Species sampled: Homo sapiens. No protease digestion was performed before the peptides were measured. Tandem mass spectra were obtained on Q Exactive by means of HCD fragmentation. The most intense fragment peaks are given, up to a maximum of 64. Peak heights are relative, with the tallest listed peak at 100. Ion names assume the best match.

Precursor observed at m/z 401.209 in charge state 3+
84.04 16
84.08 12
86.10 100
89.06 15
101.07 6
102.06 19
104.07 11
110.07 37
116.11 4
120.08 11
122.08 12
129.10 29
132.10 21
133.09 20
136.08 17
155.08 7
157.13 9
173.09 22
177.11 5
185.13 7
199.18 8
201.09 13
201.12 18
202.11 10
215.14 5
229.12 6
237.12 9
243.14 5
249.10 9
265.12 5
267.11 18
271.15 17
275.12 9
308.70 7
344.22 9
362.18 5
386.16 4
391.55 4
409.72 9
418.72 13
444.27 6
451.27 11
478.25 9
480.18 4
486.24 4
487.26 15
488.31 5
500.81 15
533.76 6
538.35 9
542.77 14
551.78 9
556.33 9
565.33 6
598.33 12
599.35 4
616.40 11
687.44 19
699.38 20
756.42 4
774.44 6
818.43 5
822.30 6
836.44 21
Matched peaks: [(132.10, "y(1) +L"), (451.27, "y(3) +YR"), (598.33, "y(4) +F"), (699.38, "y(5) +T"), (836.44, "y(6) +H"), (418.72, "y(6)(2+)"), (487.26, "y(7)(2+) +H"), (551.78, "y(8)(2+) +E"), (229.12, "b(2) +VE"), (818.43, "y(6)-H2O"), (409.72, "y(6)-H2O(2+)"), (478.25, "y(7)-H2O(2+)"), (542.77, "y(8)-H2O(2+)"), (201.12, "a(2)"), (249.10, "int EH-H2O"), (267.11, "int EH"), (275.12, "int HH"), (84.04, "immonium E-H2O"), (86.10, "immonium L/I"), (102.06, "immonium E"), (110.07, "immonium H"), (120.08, "immonium F"), (136.08, "immonium Y")]
Top hit: VEHHTFYRL - very strong
Modifications: none
Elemental formula: C56H80N16O14
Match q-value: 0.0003
Source protein: Band 4.1-like protein 2 (EPB41L2, O43491)
Organism: Homo sapiens
Precursor neutral mass: 1200.605 Da
Residues whose order the peaks leave open: Y7-R8